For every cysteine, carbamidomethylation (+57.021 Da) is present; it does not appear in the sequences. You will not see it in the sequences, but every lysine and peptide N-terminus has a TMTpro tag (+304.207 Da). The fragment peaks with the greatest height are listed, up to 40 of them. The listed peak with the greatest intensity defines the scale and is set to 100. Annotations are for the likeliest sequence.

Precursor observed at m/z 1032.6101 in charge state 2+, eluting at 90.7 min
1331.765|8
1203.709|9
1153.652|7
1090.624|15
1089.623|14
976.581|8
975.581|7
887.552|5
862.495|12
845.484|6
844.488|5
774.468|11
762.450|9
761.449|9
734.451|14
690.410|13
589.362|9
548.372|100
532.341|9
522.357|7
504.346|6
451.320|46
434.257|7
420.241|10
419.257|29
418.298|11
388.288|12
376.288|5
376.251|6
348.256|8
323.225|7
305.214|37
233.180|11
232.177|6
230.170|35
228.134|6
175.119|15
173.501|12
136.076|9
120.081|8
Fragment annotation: 451.32 (y1+ +K); 548.37 (y2+ +P); 734.45 (y3+ +W); 419.26 (b1+ +N); 532.34 (b2+ +L); 589.36 (b3+ +G); 690.41 (b4+ +T); 761.45 (b5+ +A); 862.50 (b6+ +T); 975.58 (b7+ +L); 1089.62 (b8+ +N); 844.49 (b6-H2O+); 504.35 (a2+); 228.13 (internal LN); 305.21 (intact tag); 845.48 (b6-H2O+ isotope); 976.58 (b7+ isotope); 1090.62 (b8+ isotope)
Peptide matches: {"NLGTATLNIQWPK": "99%"}
PTMs: only the fixed ones
Elemental formula: C82[13C]14H156N20[15N]4O25
Mass error: +1.5 ppm
Explained intensity: 61%
Cleavages seen: 11 of 12
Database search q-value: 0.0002
Species: Rattus norvegicus
Stretches of unproven order: I9-Q10

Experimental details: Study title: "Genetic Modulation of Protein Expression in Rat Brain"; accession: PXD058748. Species sampled: Rattus norvegicus. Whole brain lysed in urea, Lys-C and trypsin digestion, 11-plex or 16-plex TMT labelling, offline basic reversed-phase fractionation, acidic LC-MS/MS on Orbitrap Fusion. Conditions of this sample: material: whole brain. Proteins were subjected to digestion with trypsin. Instrument: Orbitrap Fusion; fragmentation: HCD.